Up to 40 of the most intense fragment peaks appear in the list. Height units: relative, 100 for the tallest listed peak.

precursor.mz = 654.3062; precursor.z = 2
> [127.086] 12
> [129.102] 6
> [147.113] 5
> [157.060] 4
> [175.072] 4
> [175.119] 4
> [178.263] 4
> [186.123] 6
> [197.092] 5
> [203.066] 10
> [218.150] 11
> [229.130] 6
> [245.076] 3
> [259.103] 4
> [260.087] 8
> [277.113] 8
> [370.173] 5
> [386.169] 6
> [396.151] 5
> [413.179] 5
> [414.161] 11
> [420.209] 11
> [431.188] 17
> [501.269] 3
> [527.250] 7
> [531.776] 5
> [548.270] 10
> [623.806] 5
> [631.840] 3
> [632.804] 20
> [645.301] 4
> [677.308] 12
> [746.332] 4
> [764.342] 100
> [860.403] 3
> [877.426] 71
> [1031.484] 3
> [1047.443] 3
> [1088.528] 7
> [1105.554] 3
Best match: SDGK[Carbamyl]ISEQSDAK
Estimated probability: 90%
Other contenders: none close
Mods: carbamylation on K4 | Chemical formula: C51H86N16O24 | Calculated mass: 1306.6001 Da | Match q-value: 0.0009 | Organism: Mus musculus | Measured neutral mass: 1306.598 Da | Residues whose order the peaks leave open: S1-D2, S9-D10
Peaks accounted for:
764.342 y7+
877.426 y8+
431.188 b4+
677.308 y6+
420.209 y4+
414.161 b4-NH3+
218.150 y2+
203.066 b2+
548.270 y5+
260.087 b3+
1088.528 y10-NH3+
527.250 b5-NH3+
229.130 GK[Carbamyl] internal
129.102 y1-H2O+
413.179 b4-H2O+
147.113 y1+
645.301 prec-H2O++
175.072 a2+
746.332 y7-H2O+
860.403 y8-NH3+
501.269 K[Carbamyl]ISE internal
1105.554 y10+

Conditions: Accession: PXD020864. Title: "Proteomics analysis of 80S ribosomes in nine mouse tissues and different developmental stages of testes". The sample analysed here came from Mus musculus. Conditions of this sample: material: kidney; time: adult; extract: 80S ribosome (monosome) proteins. Enzymatic digestion was performed using trypsin. Acquisition: HCD on Orbitrap Fusion Lumos.